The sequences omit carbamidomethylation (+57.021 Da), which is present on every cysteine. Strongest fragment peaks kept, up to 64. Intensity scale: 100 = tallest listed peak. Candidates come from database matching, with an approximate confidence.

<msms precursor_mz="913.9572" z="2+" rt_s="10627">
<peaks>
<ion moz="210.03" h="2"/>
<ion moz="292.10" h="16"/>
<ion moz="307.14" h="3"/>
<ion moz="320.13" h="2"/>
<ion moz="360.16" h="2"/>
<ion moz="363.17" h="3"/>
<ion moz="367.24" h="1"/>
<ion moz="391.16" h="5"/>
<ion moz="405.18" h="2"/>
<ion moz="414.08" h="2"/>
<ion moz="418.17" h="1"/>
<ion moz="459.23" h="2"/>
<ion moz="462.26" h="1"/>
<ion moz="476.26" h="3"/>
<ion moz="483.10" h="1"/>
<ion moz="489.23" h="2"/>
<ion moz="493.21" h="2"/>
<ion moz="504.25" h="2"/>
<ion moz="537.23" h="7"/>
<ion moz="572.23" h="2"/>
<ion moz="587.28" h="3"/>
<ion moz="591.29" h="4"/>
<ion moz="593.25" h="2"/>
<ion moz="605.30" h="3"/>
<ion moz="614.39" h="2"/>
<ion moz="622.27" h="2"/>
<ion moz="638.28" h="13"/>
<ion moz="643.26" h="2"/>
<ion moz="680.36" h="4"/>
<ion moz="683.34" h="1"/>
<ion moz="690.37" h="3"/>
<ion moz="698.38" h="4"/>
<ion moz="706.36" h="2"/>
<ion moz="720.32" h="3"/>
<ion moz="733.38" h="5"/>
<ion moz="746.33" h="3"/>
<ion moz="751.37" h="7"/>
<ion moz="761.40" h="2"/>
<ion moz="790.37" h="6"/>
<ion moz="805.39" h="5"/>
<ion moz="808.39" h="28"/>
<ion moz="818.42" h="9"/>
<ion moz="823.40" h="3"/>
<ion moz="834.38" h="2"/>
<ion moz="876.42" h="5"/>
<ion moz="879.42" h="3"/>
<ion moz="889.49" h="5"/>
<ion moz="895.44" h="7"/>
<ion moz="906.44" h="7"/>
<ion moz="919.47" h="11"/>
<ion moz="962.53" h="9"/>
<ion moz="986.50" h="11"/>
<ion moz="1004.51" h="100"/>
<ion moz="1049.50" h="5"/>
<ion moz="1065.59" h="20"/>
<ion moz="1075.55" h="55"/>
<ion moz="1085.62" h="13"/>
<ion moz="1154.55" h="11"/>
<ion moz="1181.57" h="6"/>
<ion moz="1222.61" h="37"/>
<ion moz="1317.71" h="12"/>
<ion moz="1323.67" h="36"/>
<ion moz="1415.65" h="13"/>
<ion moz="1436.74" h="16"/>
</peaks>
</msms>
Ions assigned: b3 (292.10), y2 (307.14), internal GM(+31.99)V (320.13), a4 (363.17), internal PVGL (367.24), b4 (391.16), y3-H2O (418.17), a5 (476.26), b5 (504.25), y4 (537.23), b6-H2O (587.28), b6 (605.30), y5 (638.28), y6 (751.37), y7-H2O (790.37), b8-H2O (805.39), y7 (808.39), b8 (823.40), y9-H2O (986.50), y9 (1004.51), y10 (1075.55), y11 (1222.61), y12 (1323.67), y13 (1436.74)
Leading candidate: AGM(+31.99)VLTFAPVGLTTECK (confidence 0.85); or another sequence or form (confidence 0.15)
Mods: dioxidation on M3 | Molecular formula: C79H131N19O26S2 | Calculated monoisotopic mass: 1825.8954 Da | Precursor mass error: +2.4 ppm | Share of listed intensity explained: 66% | Bond coverage: 11 of 16 | Protein match: Elongation factor 1-alpha (BN1205_013060, A0A0F7US18) | Observed mass: 1825.900 Da

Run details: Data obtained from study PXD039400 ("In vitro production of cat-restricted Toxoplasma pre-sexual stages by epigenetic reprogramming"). Species in the dataset: Homo sapiens and Toxoplasma gondii RH. Conditions of this sample: strain: RH AP2XII-1 mAID / AP2XI-2 mAID; material: infected human foreskin fibroblast cells; genotype: AP2XII-1 and AP2XI-2 conditional double knockdown (auxin-inducible degron); treatment: indole-3-acetic acid (AP2 depletion); time: 48 h; medium: DMEM with 10% fetal bovine serum. The proteins were cleaved with trypsin. The data come from Q Exactive HF.